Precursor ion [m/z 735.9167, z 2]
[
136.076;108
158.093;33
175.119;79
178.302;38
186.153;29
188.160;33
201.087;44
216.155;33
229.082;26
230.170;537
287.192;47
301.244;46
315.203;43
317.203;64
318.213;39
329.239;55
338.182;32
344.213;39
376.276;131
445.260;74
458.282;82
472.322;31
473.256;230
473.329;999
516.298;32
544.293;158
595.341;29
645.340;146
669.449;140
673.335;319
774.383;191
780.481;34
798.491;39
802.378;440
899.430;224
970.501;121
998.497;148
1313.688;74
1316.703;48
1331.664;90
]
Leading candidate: (+229.16)-GGEAEEPVPK(+229.16), probability 0.99
Modifications: a TMT 6/10/11-plex tag on the N-terminus and a TMT 6/10/11-plex tag on K10; Monoisotopic mass: 1469.8132 Da; Share of listed intensity explained: 80%; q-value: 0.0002; Protein: Protein bassoon (Bsn, O88737); Precursor neutral mass: 1469.819 Da; Order not shown by the fragments: none
Fragment ions: 201.087 (internal-EA), 230.170 (tag ion), 287.192 (b1), 344.213 (b2), 376.276 (y1), 445.260 (a3), 473.256 (b3), 473.329 (y2), 516.298 (a4), 544.293 (b4), 645.340 (a5), 669.449 (y4), 673.335 (b5), 774.383 (a6), 780.481 (y5-H2O), 798.491 (y5), 802.378 (b6), 899.430 (b7), 970.501 (a8), 998.497 (b8)

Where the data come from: This one is from Mus musculus. The sample: material: spinal cord, Triton X-100 insoluble fraction; extract: 0.5% Triton X-100 insoluble fraction. Proteolysis: trypsin. Source instrument: Orbitrap Fusion Lumos.